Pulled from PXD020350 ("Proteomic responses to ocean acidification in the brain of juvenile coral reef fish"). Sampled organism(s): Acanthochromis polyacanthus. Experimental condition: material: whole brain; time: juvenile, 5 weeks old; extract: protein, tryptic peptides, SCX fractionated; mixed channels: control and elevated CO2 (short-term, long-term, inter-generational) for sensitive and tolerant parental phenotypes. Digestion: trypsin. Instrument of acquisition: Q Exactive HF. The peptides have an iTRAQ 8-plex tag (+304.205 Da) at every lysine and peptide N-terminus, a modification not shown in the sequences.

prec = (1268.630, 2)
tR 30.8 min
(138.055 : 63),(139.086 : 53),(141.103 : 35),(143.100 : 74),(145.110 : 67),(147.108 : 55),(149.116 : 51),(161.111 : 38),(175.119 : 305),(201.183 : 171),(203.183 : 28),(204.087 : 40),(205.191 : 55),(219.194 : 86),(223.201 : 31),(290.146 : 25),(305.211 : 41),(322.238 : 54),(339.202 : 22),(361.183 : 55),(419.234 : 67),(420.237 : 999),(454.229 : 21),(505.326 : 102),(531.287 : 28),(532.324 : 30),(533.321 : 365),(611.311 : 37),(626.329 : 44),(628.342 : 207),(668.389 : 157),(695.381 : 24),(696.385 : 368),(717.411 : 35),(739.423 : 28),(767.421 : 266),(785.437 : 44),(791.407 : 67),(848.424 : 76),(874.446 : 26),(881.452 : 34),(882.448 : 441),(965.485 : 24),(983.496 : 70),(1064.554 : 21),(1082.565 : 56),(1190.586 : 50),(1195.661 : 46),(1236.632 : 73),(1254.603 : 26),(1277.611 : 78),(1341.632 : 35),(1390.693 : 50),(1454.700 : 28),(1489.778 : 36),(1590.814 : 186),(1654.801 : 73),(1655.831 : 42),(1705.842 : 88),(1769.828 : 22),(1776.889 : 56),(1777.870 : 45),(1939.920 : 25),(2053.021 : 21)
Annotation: y1 175.12; y2 290.15; y3 361.18; y5 531.29; y6 628.34; y7 791.41; y14 1454.70; y16 1654.80; y17 1769.83; b1 420.24; b2 533.32; b3 696.39; b4 767.42; b5 882.45; b6 983.50; b7 1082.57; b8 1195.66; y6-NH3 611.31; y8-CH4SO 874.45; y12-CH4SO 1190.59; y13-CH4SO 1277.61; y14-CH4SO 1390.69; y16-CH4SO 1590.81; y17-CH4SO 1705.84; y20-CH4SO 2053.02; b6-H2O 965.49; b7-H2O 1064.55; a2 505.33; a3 668.39; a4 739.42; precursor-CH4SO^2 1236.63; internal-PGIA 339.20; internal-PGIAD 454.23; whole tag 305.21
Proposed peptide: DLYAN(deam)TVLSGGTTM(ox)YPGIADR (prob. 0.99)
Matched intensity: 75%
Cleavages seen: 14 of 20
Measured neutral mass: 2535.245 Da
Order not shown by the fragments: S9-M14, G17-I18